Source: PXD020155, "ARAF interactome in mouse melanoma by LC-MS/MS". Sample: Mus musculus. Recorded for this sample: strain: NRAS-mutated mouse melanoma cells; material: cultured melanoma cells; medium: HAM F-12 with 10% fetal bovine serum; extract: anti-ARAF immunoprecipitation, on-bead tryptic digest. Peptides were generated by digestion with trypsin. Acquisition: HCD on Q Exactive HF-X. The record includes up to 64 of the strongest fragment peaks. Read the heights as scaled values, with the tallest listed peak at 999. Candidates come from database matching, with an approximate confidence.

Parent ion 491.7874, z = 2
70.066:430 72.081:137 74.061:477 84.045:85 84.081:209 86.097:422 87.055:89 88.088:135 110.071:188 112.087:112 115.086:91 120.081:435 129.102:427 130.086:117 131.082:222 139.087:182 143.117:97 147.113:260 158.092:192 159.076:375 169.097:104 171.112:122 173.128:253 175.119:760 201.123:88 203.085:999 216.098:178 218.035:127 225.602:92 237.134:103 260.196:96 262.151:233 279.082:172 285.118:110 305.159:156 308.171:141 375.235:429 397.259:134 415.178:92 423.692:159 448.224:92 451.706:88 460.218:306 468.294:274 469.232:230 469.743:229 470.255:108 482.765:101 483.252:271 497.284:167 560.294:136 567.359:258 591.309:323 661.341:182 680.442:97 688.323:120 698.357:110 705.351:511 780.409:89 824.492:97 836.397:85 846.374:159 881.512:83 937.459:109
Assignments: 147.11 is y1; 260.20 is y2; 397.26 is y3; 468.29 is y4; 567.36 is y5; 680.44 is y6; 824.49 is y8; 881.51 is y9; 159.08 is b2; 216.10 is b3; 129.10 is y1-H2O; 130.09 is y1-NH3; 375.24 is y7-H2O^2+; 285.12 is b4-H2O; 74.06 is a1; 131.08 is a2; 308.17 is VAH internal; 72.08 is imm(V); 84.08 is imm(K-NH3); 86.10 is imm(L/I); 110.07 is imm(H)
Possible sequences: {"TGGSLVAHIK": 0.99}
PTMs: none; Chemical formula: C43H75N13O13; Theoretical neutral mass: 981.5607 Da; Mass error: -0.5 ppm; Matched intensity: 35%; Backbone bonds with an ion: 9 of 9; Measured neutral mass: 981.560 Da